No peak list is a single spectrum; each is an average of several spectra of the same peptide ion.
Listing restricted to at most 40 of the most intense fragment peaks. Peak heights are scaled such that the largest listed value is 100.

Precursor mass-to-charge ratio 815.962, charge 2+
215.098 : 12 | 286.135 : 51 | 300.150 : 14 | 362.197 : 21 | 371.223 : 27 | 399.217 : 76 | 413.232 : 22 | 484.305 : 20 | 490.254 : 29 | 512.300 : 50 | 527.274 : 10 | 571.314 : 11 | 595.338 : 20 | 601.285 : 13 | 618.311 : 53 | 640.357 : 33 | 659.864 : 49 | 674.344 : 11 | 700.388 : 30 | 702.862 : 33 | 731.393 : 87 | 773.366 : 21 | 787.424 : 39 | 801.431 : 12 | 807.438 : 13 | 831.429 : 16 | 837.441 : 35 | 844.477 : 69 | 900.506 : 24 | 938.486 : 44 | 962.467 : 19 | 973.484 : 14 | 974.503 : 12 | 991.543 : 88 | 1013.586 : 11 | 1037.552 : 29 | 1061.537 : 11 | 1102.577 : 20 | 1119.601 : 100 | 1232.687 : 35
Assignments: y10 = 1119.601 | y9 = 991.543 | y7 = 731.393 | b4 = 399.217 | y8 = 844.477 | y6 = 618.311 | b3 = 286.135 | b5 = 512.300 | b7 = 787.424 | y11 = 1232.687 | b6 = 640.357 | y13-NH3++ = 700.388 | y5 = 490.254 | a4 = 371.223 | b8 = 900.506 | int. DALI = 413.232 | y4 = 362.197 | y10-NH3 = 1102.577 | a5 = 484.305 | int. DAL = 300.150 | p-NH3++ = 807.438 | y6-NH3 = 601.285 | b2 = 215.098 | b9 = 1013.586
Peptide call: VDALIQFILQQGASK, confident
Modifications: none
Elemental formula: C74H123N19O22
Monoisotopic mass: 1629.9090 Da
Backbone bonds with an ion: 10 of 14

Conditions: Organism: Zea mays. MS2 fragmentation method: CID.